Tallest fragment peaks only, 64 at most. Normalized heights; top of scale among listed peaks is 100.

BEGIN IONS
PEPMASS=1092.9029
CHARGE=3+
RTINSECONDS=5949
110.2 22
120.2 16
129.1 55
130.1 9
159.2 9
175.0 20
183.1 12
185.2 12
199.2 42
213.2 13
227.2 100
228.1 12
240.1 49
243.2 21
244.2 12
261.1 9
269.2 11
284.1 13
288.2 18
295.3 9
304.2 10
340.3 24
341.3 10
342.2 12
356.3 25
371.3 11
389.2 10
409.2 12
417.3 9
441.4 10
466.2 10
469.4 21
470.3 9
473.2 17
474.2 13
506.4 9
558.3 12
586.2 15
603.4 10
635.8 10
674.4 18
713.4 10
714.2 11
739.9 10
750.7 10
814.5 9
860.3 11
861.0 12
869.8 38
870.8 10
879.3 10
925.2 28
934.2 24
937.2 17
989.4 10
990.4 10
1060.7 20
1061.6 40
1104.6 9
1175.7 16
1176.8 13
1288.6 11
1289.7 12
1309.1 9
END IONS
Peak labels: 175.0 y1 +R | 304.2 y2 +E | 417.3 y3 +L | 603.4 y4 +W | 674.4 y5 +A | 989.4 y8 +ESV | 1060.7 y9 +A | 1175.7 y10 +D | 1288.6 y11 +L | 934.2 y16^2 | 1104.6 y19^2 +LLD | 227.2 b2 +LL | 340.3 b3 +L | 469.4 b4 +E | 199.2 a2 | 441.4 a4 | 869.8 b15^2 or y15^2 | 110.2 H immonium | 159.2 W immonium | 1176.8 y10 iso1
Candidate: LLLEKPDM[Oxidation]LLLDEPTNHLDAESVAWLER (firm)
Modifications: oxidation on M8
Elemental formula: C146H234N36O47S
Bonds covered: 14 of 27
Precursor neutral mass: 3275.687 Da

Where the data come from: The specimen is from Salmonella phage SPN3US. Sample details: material: cells; medium: M9CA medium with glucose. Proteins were proteolysed with trypsin. MS/MS acquired on Orbitrap Fusion Lumos. Fragment m/z values are accurate only to about 0.5.